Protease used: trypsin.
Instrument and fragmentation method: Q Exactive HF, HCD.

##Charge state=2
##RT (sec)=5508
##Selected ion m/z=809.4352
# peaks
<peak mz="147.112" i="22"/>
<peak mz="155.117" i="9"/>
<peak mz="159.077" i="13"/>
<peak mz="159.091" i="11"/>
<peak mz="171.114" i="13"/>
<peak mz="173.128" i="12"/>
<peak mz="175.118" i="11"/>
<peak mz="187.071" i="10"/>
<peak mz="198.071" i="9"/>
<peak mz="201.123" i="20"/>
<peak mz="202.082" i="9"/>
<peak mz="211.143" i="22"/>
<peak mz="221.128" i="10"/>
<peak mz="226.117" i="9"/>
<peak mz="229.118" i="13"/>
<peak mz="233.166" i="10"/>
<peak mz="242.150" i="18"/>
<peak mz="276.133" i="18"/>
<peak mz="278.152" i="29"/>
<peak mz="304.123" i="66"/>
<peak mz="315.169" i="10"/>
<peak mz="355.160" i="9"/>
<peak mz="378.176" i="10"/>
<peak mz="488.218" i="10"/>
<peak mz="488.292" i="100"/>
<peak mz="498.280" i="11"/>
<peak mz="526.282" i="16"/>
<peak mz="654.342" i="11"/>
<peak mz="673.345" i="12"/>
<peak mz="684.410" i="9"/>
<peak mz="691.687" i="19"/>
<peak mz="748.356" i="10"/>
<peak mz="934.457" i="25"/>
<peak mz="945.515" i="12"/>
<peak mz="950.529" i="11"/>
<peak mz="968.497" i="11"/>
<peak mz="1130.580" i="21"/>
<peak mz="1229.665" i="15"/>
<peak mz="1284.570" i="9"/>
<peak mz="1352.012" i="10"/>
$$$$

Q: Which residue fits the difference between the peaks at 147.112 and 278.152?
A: A difference of 131.040 is observed; it matches methionine (M), residue mass 131.040.

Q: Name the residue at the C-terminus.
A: Lysine (K)

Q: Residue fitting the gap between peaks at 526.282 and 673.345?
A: Peak-to-peak difference 147.063; matches phenylalanine (F), residue mass 147.068.

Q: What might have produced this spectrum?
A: FAGLHFFNPVPLMK - 0.99

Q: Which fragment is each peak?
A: {"y1": 147.11, "int(GL)": 171.11, "int(PL)": 211.14, "int(AGL)": 242.15, "b3": 276.13, "y2": 278.15, "y4": 488.29, "a5": 498.28, "b5": 526.28, "b6": 673.35, "y6": 684.41, "b8": 934.46, "y8": 945.52, "b10": 1130.58, "y10": 1229.67}

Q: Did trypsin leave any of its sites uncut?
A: Zero missed sites.

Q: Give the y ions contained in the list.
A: y1, y2, y4, y6, y8 and y10.